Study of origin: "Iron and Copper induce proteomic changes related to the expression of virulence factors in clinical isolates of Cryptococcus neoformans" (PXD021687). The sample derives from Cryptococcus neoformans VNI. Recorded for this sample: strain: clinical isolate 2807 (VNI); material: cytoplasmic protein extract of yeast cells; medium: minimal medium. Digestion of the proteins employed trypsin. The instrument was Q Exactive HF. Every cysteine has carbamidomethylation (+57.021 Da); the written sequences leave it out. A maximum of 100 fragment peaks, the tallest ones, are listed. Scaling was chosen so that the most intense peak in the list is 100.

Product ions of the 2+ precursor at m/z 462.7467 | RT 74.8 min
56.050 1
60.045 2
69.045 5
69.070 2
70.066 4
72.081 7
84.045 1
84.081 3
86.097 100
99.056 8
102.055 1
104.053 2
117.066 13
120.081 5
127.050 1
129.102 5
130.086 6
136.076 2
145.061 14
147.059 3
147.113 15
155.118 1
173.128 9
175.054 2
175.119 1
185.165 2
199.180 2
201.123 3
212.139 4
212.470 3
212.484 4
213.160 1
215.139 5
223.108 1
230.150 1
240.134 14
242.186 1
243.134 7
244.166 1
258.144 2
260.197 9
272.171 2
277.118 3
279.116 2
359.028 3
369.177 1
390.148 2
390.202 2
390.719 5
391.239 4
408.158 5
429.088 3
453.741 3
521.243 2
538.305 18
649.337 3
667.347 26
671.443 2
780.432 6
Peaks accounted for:
86.10,L/I immonium
667.35,y5
538.31,y4
147.11,y1
145.06,b2
240.13,b3-H2O
117.07,a2
173.13,SI-CO internal
260.20,y2
243.13,IE internal
780.43,y6
130.09,y1-NH3
215.14,IE-CO internal
129.10,y1-H2O
390.72,y6(2+)
408.16,EFM internal
120.08,F immonium
391.24,y3
201.12,SI internal
453.74,precursor-H2O(2+)
649.34,y5-H2O
84.08,K-NH3 immonium
277.12,EF internal
390.20,IEF internal
521.24,IEFM internal
60.05,S immonium
104.05,M immonium
258.14,b3
279.12,FM internal
390.15,EFM-H2O internal
84.05,E-H2O immonium
369.18,b4-H2O
127.05,b2-H2O
230.15,a3
242.19,y2-H2O
102.06,E immonium
Best candidate: GSIEFMIK
Probability correct: 0.99
Mods: none; Explained intensity: 83%; Source protein: cytochrome-b5 reductase (CNAG_05462, J9VWT4); Location: 168-175; Species: Cryptococcus neoformans; Neutral mass: 923.479 Da